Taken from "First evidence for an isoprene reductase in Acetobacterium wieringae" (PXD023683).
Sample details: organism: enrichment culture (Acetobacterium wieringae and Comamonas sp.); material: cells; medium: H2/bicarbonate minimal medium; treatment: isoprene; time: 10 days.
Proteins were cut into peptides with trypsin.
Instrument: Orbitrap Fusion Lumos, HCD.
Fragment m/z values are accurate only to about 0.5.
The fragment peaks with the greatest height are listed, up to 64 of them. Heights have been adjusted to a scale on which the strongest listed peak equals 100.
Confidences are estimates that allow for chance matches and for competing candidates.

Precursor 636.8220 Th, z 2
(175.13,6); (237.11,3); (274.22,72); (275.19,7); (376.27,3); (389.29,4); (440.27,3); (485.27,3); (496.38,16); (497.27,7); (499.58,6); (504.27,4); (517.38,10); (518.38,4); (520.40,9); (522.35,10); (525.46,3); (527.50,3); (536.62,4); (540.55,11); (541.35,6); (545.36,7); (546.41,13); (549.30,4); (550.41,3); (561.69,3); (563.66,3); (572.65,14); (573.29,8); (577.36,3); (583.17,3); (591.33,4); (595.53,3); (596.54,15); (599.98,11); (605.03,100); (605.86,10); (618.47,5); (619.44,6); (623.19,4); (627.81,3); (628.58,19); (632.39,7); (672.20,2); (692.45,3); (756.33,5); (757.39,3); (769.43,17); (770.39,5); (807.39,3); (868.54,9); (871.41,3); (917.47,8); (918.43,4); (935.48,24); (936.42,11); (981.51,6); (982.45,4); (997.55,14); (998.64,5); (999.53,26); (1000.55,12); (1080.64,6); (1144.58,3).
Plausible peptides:
  KM[+15.9949]EVHDKDVR - almost certain
Formula: C52H89N17O18S
Theoretical neutral mass: 1271.6292 Da
Share of listed intensity explained: 35%
Bonds covered: 9 of 9
Order taken from the database: none
Peaks accounted for: y1 +R at 175.13 | y2 +V at 274.22 | y3 +D at 389.29 | y4 +K at 517.38 | y5 +D at 632.39 | y6 +H at 769.43 | y7 +V at 868.54 | y8 +E at 997.55 | y9 +M[+15.9949] at 1144.58 | b4 at 504.27 | b6 +HD at 756.33 | b8 +KD at 999.53 | b8-H2O at 981.51 | b9-H2O at 1080.64 | y4 M+1 at 518.38 | b6 M+1 at 757.39 | y6 M+1 at 770.39 | y8 M+1 at 998.64 | b8 M+1 at 1000.55